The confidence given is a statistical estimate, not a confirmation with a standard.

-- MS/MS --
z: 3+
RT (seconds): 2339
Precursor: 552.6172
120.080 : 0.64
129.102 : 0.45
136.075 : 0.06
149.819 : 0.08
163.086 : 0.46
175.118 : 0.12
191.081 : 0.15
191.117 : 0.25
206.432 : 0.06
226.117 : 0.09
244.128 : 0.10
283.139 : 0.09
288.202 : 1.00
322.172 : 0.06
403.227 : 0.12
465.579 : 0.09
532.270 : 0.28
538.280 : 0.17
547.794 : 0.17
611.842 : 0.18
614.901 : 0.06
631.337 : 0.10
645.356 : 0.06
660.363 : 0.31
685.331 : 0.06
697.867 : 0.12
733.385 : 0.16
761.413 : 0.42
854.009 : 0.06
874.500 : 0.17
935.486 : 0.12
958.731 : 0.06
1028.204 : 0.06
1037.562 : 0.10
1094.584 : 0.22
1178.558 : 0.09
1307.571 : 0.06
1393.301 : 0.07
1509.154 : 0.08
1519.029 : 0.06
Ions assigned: 175.118 [y1]; 288.202 [y2]; 403.227 [y3]; 532.270 [y4]; 660.363 [y5]; 761.413 [y6]; 874.500 [y7]; 1037.562 [y8]; 1094.584 [y9]; 547.794 [y9++]; 611.842 [y10++]; 697.867 [y12++]; 465.579 [y12+++]; 733.385 [y13++]; 191.081 [b1]; 322.172 [y5-NH3++]; 163.086 [a1]; 244.128 [DK internal]; 120.080 [immonium F]; 136.075 [immonium Y]
Rank 1: (carb)-FAGDKGYLTKEDLR
Probability correct: 99%
Calculated mass: 1654.8315 Da
Error: -1.0 ppm
Share of listed intensity explained: 70%
Backbone bonds with an ion: 12 of 13
Protein: Protein S100-A10 (S100A10, P60903)
Protein positions: 19-32
Organism: Homo sapiens

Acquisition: Sample species: Homo sapiens. Experimental condition: clinical group: histologically normal; time: fetal; material: heart; extract: basic reversed-phase peptide fractionation; method: basic reversed-phase fractionation, LTQ Orbitrap Elite; fraction: 25. The proteins underwent trypsin digestion. The data were collected using HCD fragmentation.